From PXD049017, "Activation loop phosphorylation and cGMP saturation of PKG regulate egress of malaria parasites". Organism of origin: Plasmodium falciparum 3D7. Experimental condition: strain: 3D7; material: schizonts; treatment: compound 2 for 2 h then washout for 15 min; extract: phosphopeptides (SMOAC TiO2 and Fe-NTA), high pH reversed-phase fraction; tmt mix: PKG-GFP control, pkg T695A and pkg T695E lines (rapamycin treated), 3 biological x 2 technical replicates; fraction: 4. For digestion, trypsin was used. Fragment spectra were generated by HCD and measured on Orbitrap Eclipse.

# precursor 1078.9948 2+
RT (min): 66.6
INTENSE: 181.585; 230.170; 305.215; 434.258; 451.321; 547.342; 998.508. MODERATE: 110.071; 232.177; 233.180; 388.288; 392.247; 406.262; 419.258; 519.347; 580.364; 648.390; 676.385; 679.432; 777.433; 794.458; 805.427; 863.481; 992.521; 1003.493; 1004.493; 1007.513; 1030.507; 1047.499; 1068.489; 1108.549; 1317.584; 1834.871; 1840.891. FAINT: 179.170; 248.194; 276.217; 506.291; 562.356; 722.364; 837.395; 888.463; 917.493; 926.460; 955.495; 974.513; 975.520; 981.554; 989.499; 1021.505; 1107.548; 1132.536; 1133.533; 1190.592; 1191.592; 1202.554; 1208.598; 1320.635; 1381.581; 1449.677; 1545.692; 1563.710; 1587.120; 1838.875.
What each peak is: cleaved tag at 305.215, a1 at 406.262, b1 at 434.258, y1 at 451.321, a2 at 519.347, b2 at 547.342, y2-H2O at 562.356, y2 at 580.364, a3 at 648.390, b3 at 676.385, y3 at 679.432, y4-NH3 at 777.433, y4 at 794.458, b4 at 805.427, y5-H3PO4 at 863.481, b5-CH4SO at 888.463, y6-H3PO4 at 992.521, b6-CH4SO at 1003.493, b6-CH4SO 13C at 1004.493, y7-H3PO4 at 1107.548, b7-CH4SO at 1132.536, b7-CH4SO 13C at 1133.533
Call: (tmtpro)-ELEEM(ox)DES(ph)DVEK(tmtpro), 99%
Formula: C74[13C]14H144N15[15N]4O38PS
Calculated monoisotopic mass: 2155.9729 Da
Precursor error: +1.0 ppm
Intensity explained: 50%
Backbone bonds with an ion: 8 of 11
Source protein: Mature parasite-infected erythrocyte surface antigen (PF3D7_0500800, Q8I492)
Protein's organism: Plasmodium falciparum
Measured neutral mass: 2155.975 Da
Residues the ladder does not order: M5-S8